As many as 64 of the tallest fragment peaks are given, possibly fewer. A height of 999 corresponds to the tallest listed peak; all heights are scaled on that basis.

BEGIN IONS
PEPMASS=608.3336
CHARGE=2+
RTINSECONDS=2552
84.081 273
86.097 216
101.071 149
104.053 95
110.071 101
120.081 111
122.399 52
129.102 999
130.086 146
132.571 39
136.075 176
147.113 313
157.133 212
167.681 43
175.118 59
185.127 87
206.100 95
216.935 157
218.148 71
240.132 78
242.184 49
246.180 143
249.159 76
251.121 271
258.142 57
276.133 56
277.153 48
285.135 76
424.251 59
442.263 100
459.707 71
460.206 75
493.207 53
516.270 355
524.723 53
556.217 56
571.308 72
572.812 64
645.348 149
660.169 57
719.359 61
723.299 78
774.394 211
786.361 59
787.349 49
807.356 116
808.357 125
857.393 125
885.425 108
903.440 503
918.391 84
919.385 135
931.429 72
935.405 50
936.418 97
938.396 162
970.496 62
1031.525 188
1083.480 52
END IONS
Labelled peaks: 147.113 y1 +K, 246.180 y2 +V, 645.348 y6, 774.394 y7 +E, 903.440 y8 +E, 1031.525 y9 +K, 516.270 y9++, 572.812 y10++ +L, 185.127 b2 +AL, 442.263 b4 +KE, 571.308 b5 +E, 857.393 b8 +GND, 129.102 y1-H2O, 130.086 y1-NH3, 885.425 y8-H2O, 424.251 b4-H2O, 277.153 b5-H2O++, 157.133 a2, 240.132 KE-H2O internal, 242.184 LK internal, 258.142 KE internal, 84.081 immonium K-NH3, 86.097 immonium L/I
Peptide call: ALKEEGNDLVK
Confidence: 0.99
Also possible: n/a
Calculated monoisotopic mass: 1214.6507 Da
Share of listed intensity explained: 59%
From protein: Mitochondrial import receptor subunit TOM34 (Tomm34, Q9CYG7)
Taxon: Mus musculus
Order taken from the database: G6-D8

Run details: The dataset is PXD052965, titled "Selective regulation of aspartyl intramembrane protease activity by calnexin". Sample from Mus musculus. Experimental condition: material: testis; treatment: immunoprecipitation with anti-SPPL2c beads; extract: 0.5% DDM lysate, on-bead tryptic digest. Cleaved with trypsin. The measurements were made on Q Exactive HF.